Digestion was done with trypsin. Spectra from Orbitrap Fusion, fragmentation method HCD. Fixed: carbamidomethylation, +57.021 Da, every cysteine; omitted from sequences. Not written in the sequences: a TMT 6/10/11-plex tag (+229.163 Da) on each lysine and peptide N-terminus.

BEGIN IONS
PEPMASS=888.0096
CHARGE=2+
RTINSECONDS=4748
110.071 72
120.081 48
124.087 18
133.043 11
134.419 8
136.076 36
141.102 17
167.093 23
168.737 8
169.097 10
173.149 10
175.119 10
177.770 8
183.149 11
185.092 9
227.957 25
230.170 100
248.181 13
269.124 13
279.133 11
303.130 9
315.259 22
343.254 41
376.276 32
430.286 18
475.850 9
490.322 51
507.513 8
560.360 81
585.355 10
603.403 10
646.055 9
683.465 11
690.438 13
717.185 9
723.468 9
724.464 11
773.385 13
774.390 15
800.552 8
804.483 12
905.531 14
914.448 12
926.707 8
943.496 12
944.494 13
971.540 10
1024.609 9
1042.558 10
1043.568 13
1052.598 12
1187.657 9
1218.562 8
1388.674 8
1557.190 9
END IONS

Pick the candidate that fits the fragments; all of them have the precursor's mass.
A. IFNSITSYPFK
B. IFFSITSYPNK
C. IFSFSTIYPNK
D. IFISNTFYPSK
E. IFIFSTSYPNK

Option: D; peptide: IFISNTFYPSK. Matching b and y ions: 6 for A, 3 for B, 3 for C, 10 for D and 4 for E.

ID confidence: 0.99
Assignments:
Imm-F 120.08
Imm-Y 136.08
tag ion 230.17
internal-SNT 303.13
a1 315.26
b1 343.25
y1 376.28
b2 490.32
y3 560.36
b3 603.40
b4 690.44
b5 804.48
b6 905.53
y6 971.54
a7 1024.61
b7 1052.60